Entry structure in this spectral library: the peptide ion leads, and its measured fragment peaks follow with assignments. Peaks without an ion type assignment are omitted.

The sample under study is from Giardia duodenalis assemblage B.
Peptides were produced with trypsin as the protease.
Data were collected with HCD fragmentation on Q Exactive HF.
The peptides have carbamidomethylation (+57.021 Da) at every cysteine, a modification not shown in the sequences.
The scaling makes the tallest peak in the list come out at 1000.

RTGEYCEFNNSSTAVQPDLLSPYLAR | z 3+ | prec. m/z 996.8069
213.087, Intensität 86 = PD internal
228.134, Intensität 34 = VQ internal
229.093, Intensität 23 = NN internal
246.156, Intensität 21 = y(2)
288.119, Intensität 60 = TGE internal
290.081, Intensität 26 = CE internal
326.172, Intensität 66 = PDL internal
444.221, Intensität 38 = b(4)
572.822, Intensität 47 = y(10)++
607.286, Intensität 47 = b(5)
619.357, Intensität 173 = y(5)
627.848, Intensität 72 = y(11)-H2O++
636.254, Intensität 35 = b(10)++
670.773, Intensität 23 = b(11)-H2O++
671.262, Intensität 42 = b(11)-NH3++
679.774, Intensität 120 = b(11)++
706.389, Intensität 265 = y(6)
764.804, Intensität 42 = b(13)-H2O++
767.313, Intensität 44 = b(6)
800.326, Intensität 55 = b(14)-H2O++
819.472, Intensität 123 = y(7)
896.356, Intensität 97 = b(7)
932.559, Intensität 150 = y(8)
1043.419, Intensität 91 = b(8)
1047.588, Intensität 62 = y(9)
1144.637, Intensität 1000 = y(10)
1157.465, Intensität 82 = b(9)
1255.678, Intensität 108 = y(11)-NH3
1271.509, Intensität 59 = b(10)
1272.708, Intensität 224 = y(11)
1358.543, Intensität 50 = b(11)
1371.760, Intensität 102 = y(12)
1442.799, Intensität 38 = y(13)
1445.574, Intensität 33 = b(12)
1546.631, Intensität 26 = b(13)
1617.657, Intensität 65 = b(14)
1688.734, Intensität 38 = a(15)
1716.741, Intensität 70 = b(15)
1816.798, Intensität 22 = a(16)
1844.795, Intensität 64 = b(16)
Posterior probability: 0.99

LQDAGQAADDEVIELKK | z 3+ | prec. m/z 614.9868
129.102, Intensität 1000 = y(1)-H2O
130.086, Intensität 247 = y(1)-NH3
147.113, Intensität 357 = y(1)
159.077, Intensität 269 = DA-CO internal
186.087, Intensität 468 = GQ internal
187.071, Intensität 691 = DA internal
225.124, Intensität 518 = b(2)-NH3
242.150, Intensität 725 = b(2)
242.185, Intensität 199 = LK internal
243.133, Intensität 204 = IE internal
244.093, Intensität 377 = QD internal
257.126, Intensität 452 = AGQ internal
275.207, Intensität 371 = y(2)
357.176, Intensität 264 = b(3)
372.152, Intensität 351 = QDAG internal
388.291, Intensität 378 = y(3)
428.213, Intensität 152 = b(4)
499.321, Intensität 222 = y(4)-H2O
517.336, Intensität 673 = y(4)
613.299, Intensität 172 = b(6)
630.418, Intensität 729 = y(5)
670.857, Intensität 195 = y(12)-H2O++
671.348, Intensität 198 = y(12)-NH3++
708.369, Intensität 273 = y(13)++
729.480, Intensität 379 = y(6)
801.402, Intensität 412 = y(15)++
858.527, Intensität 282 = y(7)
973.547, Intensität 397 = y(8)
1088.581, Intensität 968 = y(9)
1159.616, Intensität 980 = y(10)
1230.658, Intensität 944 = y(11)
Posterior probability: 0.99

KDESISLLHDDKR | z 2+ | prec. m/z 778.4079
110.072, Intensität 48 = immonium H
175.119, Intensität 411 = y(1)
226.120, Intensität 67 = b(2)-H2O
244.130, Intensität 93 = b(2)
286.188, Intensität 34 = y(2)-NH3
303.214, Intensität 1000 = y(2)
332.112, Intensität 33 = DES internal
345.180, Intensität 34 = a(3)
355.164, Intensität 53 = b(3)-H2O
373.174, Intensität 53 = b(3)
418.241, Intensität 136 = y(3)
442.197, Intensität 49 = b(4)-H2O
460.210, Intensität 40 = b(4)
533.271, Intensität 79 = y(4)
555.280, Intensität 64 = b(5)-H2O
573.292, Intensität 82 = b(5)
592.328, Intensität 39 = y(10)++
647.843, Intensität 40 = y(11)-H2O++
656.844, Intensität 153 = y(11)++
660.326, Intensität 70 = b(6)
670.327, Intensität 298 = y(5)
714.361, Intensität 95 = y(12)++
755.390, Intensität 53 = b(7)-H2O
769.395, Intensität 200 = p-H2O++
773.398, Intensität 67 = b(7)
783.413, Intensität 209 = y(6)
886.490, Intensität 100 = b(8)
896.502, Intensität 133 = y(7)
983.526, Intensität 409 = y(8)
1023.534, Intensität 48 = b(9)
1096.615, Intensität 80 = y(9)
1138.580, Intensität 57 = b(10)
1183.635, Intensität 112 = y(10)
1253.599, Intensität 320 = b(11)
1312.686, Intensität 86 = y(11)
1381.684, Intensität 51 = b(12)
1427.712, Intensität 111 = y(12)
Posterior probability: 0.99

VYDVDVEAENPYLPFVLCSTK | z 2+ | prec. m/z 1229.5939
187.106, Intensität 71 = DV-CO internal
212.101, Intensität 39 = NP internal
215.102, Intensität 109 = DV internal
235.145, Intensität 43 = a(2)
263.139, Intensität 83 = b(2)
279.095, Intensität 64 = YD internal
314.170, Intensität 101 = VDV internal
330.129, Intensität 80 = DVD internal
335.192, Intensität 57 = y(3)
344.146, Intensität 41 = DVE internal
344.197, Intensität 66 = PFV internal
374.207, Intensität 44 = PYL internal
378.166, Intensität 327 = b(3)
429.197, Intensität 132 = DVDV internal
443.212, Intensität 40 = VDVE internal
449.237, Intensität 43 = a(4)
457.283, Intensität 42 = LPFV internal
477.233, Intensität 52 = b(4)
493.191, Intensität 162 = YDVD internal
495.226, Intensität 176 = y(4)
574.246, Intensität 85 = b(5)-H2O
592.262, Intensität 212 = b(5)
608.304, Intensität 207 = y(5)
691.326, Intensität 72 = b(6)
707.371, Intensität 81 = y(6)
820.368, Intensität 75 = b(7)
951.496, Intensität 1000 = y(8)
1064.562, Intensität 124 = y(9)
1134.493, Intensität 67 = b(10)
1324.693, Intensität 792 = y(11)
1438.747, Intensität 255 = y(12)
1567.754, Intensität 135 = y(13)
1638.812, Intensität 176 = y(14)
1767.840, Intensität 151 = y(15)
1866.912, Intensität 57 = y(16)
Posterior probability: 0.99

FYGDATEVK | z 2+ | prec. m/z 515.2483
72.082, Intensität 165 = immonium V
74.061, Intensität 36 = immonium T
84.045, Intensität 118 = immonium E-H2O
84.081, Intensität 259 = immonium K-NH3
88.040, Intensität 42 = immonium D
102.056, Intensität 108 = immonium E
120.081, Intensität 1000 = immonium F
129.102, Intensität 427 = y(1)-H2O
130.087, Intensität 103 = y(1)-NH3
136.076, Intensität 846 = immonium Y
147.113, Intensität 181 = y(1)
244.093, Intensität 32 = GDA internal
246.181, Intensität 116 = y(2)
283.144, Intensität 566 = a(2)
311.138, Intensität 44 = b(2)
357.214, Intensität 37 = y(3)-H2O
476.276, Intensität 42 = y(4)
662.334, Intensität 28 = y(6)
719.357, Intensität 372 = y(7)
882.421, Intensität 103 = y(8)
Posterior probability: 0.99

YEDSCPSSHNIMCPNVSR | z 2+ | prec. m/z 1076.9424
175.119, Intensität 235 = y(1)
262.151, Intensität 179 = y(2)
265.118, Intensität 91 = a(2)
293.114, Intensität 167 = b(2)
408.141, Intensität 199 = b(3)
495.172, Intensität 75 = b(4)
572.314, Intensität 780 = y(5)
636.312, Intensität 76 = PSSHNI internal
637.195, Intensität 76 = b(5)-H2O
655.206, Intensität 168 = b(5)
732.347, Intensität 588 = y(6)
749.848, Intensität 861 = y(13)++
829.868, Intensität 134 = y(14)++
863.385, Intensität 737 = y(7)
873.375, Intensität 408 = y(15)++
921.900, Intensität 71 = y(16)-H2O++
930.900, Intensität 228 = y(16)++
976.469, Intensität 270 = y(8)
1063.378, Intensität 135 = b(9)
1067.937, Intensität 264 = p-H2O++
1068.435, Intensität 446 = p-NH3++
1090.517, Intensität 568 = y(9)
1177.418, Intensität 235 = b(10)
1227.565, Intensität 400 = y(10)
1290.505, Intensität 280 = b(11)
1314.594, Intensität 194 = y(11)
1401.619, Intensität 139 = y(12)
1421.532, Intensität 205 = b(12)
1498.689, Intensität 1000 = y(13)
1581.572, Intensität 268 = b(13)
1658.696, Intensität 73 = y(14)
Posterior probability: 0.99